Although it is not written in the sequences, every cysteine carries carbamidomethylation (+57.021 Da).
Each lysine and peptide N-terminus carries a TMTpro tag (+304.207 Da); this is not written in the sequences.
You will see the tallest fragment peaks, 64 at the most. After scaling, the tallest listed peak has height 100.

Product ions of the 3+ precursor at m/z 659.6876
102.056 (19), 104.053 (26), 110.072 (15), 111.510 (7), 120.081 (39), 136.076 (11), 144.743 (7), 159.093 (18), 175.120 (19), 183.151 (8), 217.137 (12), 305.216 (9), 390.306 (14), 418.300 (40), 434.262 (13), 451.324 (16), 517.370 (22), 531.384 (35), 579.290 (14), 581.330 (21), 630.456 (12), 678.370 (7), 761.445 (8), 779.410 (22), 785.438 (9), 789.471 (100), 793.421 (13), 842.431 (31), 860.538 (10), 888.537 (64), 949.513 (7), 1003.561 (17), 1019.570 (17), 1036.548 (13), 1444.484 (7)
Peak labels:
* 120.08 = Imm-F
* 842.43 = b5
* 779.41 = y6
* 581.33 = b2
* 102.06 = Imm-E
* 175.12 = y1
* 579.29 = y4
* 434.26 = b1
* 1036.55 = y9
* 305.22 = tag ion
* 678.37 = y5
* 949.51 = y8
Top hit: EFFGGVSGLTVEQFR
Probability: 99%
Calculated monoisotopic mass: 1976.0328 Da
Share of listed intensity explained: 30%
Cleavages seen: 9 of 14
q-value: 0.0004
Neutral mass: 1976.041 Da

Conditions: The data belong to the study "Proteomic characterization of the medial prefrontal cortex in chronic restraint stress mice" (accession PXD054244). Sample source (organism): Mus musculus. Conditions of this sample: material: medial prefrontal cortex. Proteolysis was carried out with trypsin. Instrument: Orbitrap Fusion Lumos.